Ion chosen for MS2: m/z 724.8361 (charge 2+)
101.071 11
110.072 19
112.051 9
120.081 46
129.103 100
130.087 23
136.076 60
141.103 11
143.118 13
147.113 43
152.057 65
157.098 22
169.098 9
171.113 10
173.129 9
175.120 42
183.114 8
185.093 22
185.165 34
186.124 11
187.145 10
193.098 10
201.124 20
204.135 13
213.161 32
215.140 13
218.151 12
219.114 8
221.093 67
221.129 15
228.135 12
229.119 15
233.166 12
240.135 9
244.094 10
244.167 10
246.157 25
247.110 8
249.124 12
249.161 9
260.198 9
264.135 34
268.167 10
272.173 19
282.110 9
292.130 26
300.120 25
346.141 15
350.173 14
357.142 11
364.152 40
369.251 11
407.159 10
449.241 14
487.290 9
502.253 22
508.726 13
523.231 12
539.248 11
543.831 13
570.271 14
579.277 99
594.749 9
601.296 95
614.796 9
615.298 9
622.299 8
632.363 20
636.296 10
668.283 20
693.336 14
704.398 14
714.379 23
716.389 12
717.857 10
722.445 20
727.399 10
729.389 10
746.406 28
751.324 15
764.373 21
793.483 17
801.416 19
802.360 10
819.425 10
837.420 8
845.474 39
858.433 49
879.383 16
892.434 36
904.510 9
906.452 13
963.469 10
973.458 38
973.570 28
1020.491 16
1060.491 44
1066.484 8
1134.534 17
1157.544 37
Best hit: YGAPSDGSLPEEAR 0.99
Modifications: none
Monoisotopic mass: 1447.6579 Da
Cleavages seen: 10 of 13
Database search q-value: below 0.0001
Fragment annotation: immonium Y (136.08) | y1 (175.12) | a2 (193.10) | b2 (221.09) | y2 (246.16) | a3 (264.14) | internal PSD-H2O (282.11) | b3 (292.13) | internal PSD (300.12) | internal PSDG (357.14) | y11-H2O^2 (570.27) | y11^2 (579.28) | y5 (601.30) | y12^2 (614.80) | y12^2 M+1 (615.30) | y6 (714.38) | y7 (801.42) | y8 (858.43) | y9 (973.46) | y10 (1060.49) | y11 (1157.54)
Further peaks fit a co-eluting peptide: LVVNGAGAAAVSC(cam)TR (2+, m/z 723.38): b2 (213.16) | y4 (523.23) | y5 (622.30) | y6 (693.34) | y7 (764.37) | y9 (892.43) | y10 (963.47) | y11 (1020.49) | y12 (1134.53)

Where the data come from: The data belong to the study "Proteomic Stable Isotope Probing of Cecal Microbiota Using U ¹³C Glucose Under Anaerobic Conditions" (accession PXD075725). The sample: organism: mouse cecal microbiota; treatment: 100% U-13C glucose labelling; medium: deoxygenated M9 medium with 0.3 g/L sodium thioglycolate; setting: anaerobic incubation. The proteins had been digested by trypsin. Precursors were fragmented using HCD; instrument: Orbitrap Fusion Lumos.